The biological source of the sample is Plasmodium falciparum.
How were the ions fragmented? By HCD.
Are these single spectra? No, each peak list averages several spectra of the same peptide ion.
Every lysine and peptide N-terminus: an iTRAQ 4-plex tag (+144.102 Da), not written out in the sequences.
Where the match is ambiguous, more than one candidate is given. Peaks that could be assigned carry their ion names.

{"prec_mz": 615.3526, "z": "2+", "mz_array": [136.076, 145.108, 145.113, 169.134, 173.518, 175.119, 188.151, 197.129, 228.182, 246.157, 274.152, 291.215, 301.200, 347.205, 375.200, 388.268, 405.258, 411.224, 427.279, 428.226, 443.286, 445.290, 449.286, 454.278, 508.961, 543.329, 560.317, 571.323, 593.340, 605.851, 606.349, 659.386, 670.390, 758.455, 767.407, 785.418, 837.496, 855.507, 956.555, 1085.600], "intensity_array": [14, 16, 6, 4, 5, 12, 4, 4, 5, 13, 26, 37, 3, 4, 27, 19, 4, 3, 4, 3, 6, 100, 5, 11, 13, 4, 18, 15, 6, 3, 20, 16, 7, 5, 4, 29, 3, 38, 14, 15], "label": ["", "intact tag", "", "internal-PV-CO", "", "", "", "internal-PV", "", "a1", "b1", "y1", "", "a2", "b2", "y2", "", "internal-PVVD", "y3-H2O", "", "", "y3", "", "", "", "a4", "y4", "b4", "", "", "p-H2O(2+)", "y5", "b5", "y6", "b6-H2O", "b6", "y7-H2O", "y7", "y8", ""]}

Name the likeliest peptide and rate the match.
ETPVVDGPK (near certain)